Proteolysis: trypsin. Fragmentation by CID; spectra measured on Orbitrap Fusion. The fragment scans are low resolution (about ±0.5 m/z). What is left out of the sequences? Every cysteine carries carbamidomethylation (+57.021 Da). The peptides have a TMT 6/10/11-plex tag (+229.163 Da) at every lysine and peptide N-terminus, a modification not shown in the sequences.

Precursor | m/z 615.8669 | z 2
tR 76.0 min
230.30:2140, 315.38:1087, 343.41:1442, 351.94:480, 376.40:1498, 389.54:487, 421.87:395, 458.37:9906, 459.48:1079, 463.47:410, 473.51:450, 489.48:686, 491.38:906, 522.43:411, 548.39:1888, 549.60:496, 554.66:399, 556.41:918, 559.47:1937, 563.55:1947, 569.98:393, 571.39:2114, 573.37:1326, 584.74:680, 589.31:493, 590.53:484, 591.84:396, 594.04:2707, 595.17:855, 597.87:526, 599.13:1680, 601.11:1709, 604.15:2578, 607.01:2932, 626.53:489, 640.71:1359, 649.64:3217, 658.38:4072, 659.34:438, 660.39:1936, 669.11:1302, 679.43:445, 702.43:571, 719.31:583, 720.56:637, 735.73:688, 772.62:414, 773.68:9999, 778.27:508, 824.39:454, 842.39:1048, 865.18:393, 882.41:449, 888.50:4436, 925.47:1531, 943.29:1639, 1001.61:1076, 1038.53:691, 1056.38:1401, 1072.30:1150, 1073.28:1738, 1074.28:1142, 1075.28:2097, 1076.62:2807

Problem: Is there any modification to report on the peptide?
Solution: No reportable modification.

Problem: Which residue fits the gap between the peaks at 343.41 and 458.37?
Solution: The separation is 114.96, consistent with aspartate (D) at residue mass 115.03.

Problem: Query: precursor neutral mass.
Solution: Neutral mass = 2 × (m/z − 1.00728) = 1229.719 Da.

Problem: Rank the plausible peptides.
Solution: IDISPSTLR
P(correct): 0.99
Not ruled out: none

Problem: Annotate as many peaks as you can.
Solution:
* 573.37 = y5
* 660.39 = y6
* 773.68 = y7
* 888.50 = y8
* 343.41 = b1
* 458.37 = b2
* 571.39 = b3
* 658.38 = b4
* 842.39 = b6
* 556.41 = y5-NH3
* 824.39 = b6-H2O
* 925.47 = b7-H2O
* 1038.53 = b8-H2O
* 315.38 = a1
* 607.01 = precursor-H2O^2
* 459.48 = b2+i
* 659.34 = b4+i

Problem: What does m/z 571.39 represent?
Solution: m/z 571.39 is assigned as b3, that is, the first 3 residues (IDI), charge 1+.

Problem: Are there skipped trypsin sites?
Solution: Zero.